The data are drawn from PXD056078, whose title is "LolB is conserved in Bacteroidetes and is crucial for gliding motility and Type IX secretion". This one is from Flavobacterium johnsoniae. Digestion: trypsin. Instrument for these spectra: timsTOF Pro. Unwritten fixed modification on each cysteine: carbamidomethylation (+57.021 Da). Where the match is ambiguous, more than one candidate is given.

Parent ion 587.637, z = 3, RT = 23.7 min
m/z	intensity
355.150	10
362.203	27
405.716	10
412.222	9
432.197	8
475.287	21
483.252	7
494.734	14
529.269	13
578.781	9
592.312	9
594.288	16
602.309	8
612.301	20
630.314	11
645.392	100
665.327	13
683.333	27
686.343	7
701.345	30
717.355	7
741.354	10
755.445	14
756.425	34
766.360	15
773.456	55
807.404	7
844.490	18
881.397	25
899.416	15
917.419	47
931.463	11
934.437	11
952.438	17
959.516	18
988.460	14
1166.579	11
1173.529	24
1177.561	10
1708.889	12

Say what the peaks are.
362.203 is y3 | 475.287 is y4 | 645.392 is y6 | 773.456 is y7 | 844.490 is y8 | 959.516 is y9 | 529.269 is b5 | 630.314 is b6 | 701.345 is b7 | 917.419 is b9 | 988.460 is b10 | 494.734 is b10^2+ | 1173.529 is b12 | 755.445 is y7-H2O | 756.425 is y7-NH3 | 612.301 is b6-H2O | 683.333 is b7-H2O | 899.416 is b9-H2O

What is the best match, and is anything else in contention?
EAKAETATDAQGLLSQK - near certain, 99%

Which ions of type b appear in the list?
b5, b6, b7, b9, b10 and b12.